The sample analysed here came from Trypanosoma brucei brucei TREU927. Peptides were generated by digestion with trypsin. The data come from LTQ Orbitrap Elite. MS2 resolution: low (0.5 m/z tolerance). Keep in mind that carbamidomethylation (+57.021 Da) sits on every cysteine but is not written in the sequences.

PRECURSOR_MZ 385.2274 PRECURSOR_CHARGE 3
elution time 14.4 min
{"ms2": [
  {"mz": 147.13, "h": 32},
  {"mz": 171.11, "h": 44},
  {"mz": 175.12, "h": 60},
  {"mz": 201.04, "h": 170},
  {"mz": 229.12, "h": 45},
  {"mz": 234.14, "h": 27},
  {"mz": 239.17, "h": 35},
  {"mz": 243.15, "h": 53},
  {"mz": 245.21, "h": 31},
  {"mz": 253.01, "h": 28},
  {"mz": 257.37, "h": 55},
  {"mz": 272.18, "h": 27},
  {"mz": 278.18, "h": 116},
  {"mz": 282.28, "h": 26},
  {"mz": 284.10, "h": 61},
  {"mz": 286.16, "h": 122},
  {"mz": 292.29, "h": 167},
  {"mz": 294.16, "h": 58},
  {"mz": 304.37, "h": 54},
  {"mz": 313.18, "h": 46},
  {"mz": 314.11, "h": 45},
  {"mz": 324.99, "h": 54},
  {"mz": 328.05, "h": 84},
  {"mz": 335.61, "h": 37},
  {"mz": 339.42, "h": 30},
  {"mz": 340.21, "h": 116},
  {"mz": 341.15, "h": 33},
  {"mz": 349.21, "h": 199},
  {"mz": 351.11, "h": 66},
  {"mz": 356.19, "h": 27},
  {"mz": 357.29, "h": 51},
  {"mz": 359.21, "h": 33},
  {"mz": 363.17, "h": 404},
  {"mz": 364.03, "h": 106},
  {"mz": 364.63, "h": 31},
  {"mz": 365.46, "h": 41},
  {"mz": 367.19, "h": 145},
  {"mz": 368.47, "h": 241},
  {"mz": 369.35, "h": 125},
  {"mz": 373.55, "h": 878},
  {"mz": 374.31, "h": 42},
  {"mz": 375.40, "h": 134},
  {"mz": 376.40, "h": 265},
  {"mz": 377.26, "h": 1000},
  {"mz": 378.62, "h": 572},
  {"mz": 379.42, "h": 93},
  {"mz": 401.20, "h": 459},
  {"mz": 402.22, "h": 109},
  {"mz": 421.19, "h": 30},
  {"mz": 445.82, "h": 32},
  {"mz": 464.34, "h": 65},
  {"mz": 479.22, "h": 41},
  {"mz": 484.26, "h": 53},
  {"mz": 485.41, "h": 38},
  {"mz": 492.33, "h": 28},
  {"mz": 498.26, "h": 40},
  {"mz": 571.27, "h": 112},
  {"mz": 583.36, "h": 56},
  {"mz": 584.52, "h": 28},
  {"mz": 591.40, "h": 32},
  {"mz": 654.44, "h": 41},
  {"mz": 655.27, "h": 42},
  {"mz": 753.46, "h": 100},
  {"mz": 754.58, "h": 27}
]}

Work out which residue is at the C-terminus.
R, that is, arginine.

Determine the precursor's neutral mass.
1152.660 Da. Working: subtract the proton mass 1.00728 from the m/z, then multiply by 3.

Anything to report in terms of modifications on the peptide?
None to report.

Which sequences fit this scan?
VREVVGLPER, high, 99%

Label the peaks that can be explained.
[(175.12, "y1"), (201.04, "y3^2+"), (286.16, "y5^2+ or y2-18"), (292.29, "b5^2+"), (357.29, "a3"), (367.19, "b3-18"), (376.40, "y7-18^2+"), (377.26, "b7^2+"), (401.20, "y3"), (402.22, "y3 13C"), (484.26, "b4"), (571.27, "y5"), (583.36, "b5"), (584.52, "b5 13C"), (753.46, "b7"), (754.58, "b7 13C")]

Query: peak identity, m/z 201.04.
m/z 201.04 is y3^2+: the last 3 residues (PER), charge 2+.

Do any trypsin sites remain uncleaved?
The peptide has 1, after R2.

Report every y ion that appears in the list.
y1, y3 and y5.

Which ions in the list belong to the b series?
b4, b5 and b7.